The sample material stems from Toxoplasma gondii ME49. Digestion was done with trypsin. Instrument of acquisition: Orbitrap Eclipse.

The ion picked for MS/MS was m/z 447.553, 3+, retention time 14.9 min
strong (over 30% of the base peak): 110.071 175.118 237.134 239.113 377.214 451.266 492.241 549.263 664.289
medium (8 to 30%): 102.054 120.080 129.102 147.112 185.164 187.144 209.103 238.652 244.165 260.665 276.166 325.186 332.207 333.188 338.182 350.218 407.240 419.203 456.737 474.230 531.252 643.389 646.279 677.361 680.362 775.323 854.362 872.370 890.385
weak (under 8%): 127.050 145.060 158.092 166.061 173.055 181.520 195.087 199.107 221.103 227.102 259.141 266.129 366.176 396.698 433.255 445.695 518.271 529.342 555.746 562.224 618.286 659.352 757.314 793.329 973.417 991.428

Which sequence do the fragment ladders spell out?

The neutral mass of the precursor (m/z 447.553, 3+) is 1339.637 Da.

Start at 19.018 (water plus a proton) and follow the y series from the C-terminus:
y1 175.118: +156.100 = R
y2 276.166: +101.048 = T
y3 377.214: +101.048 = T
y4 492.241: +115.027 = D
y5 549.263: +57.022 = G
y6 664.289: +115.026 = D
y7 793.329: +129.040 = E
y8 890.385: +97.056 = P
y9 991.428: +101.043 = T
Intact peptide (MH+) less the final y ion: 349.22 = an unread stretch

b ladder as read from the N-terminus, with a proton (1.007) as the base:
b ion 350.218: +349.211 = an unread stretch
b ion 451.266: +101.048 = T
b ion 677.361: +226.095 = a gap that may be E + P (this step gives no order)

The steps fix [gap 349.211]TPEDGDTTR, where a mass stands for residues that they leave open.

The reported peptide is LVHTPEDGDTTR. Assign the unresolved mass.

The gap of 349.211 is LVH, calculated 349.211.
Peptide mass: 1339.637 Da (calculated).

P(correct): 0.99
Peak assignments: 175.12 -> y(1); 276.17 -> y(2); 377.21 -> y(3); 492.24 -> y(4); 549.26 -> y(5); 664.29 -> y(6); 793.33 -> y(7); 890.39 -> y(8); 445.70 -> y(8)^2; 991.43 -> y(9); 350.22 -> b(3); 451.27 -> b(4); 677.36 -> b(6); 396.70 -> b(7)^2; 158.09 -> y(1)-17; 259.14 -> y(2)-17; 474.23 -> y(4)-18; 531.25 -> y(5)-18; 266.13 -> y(5)-18^2; 646.28 -> y(6)-18; 775.32 -> y(7)-18; 872.37 -> y(8)-18; 973.42 -> y(9)-18; 555.75 -> y(10)-18^2; 332.21 -> b(3)-18; 433.26 -> b(4)-18; 659.35 -> b(6)-18; 185.16 -> a(2); 145.06 -> int(DG-28); 173.06 -> int(DG); 199.11 -> int(TP); 221.10 -> int(HT-18); 227.10 -> int(PE); 237.13 -> int(VH); 239.11 -> int(HT); 338.18 -> int(VHT); 102.05 -> immonium E; 110.07 -> immonium H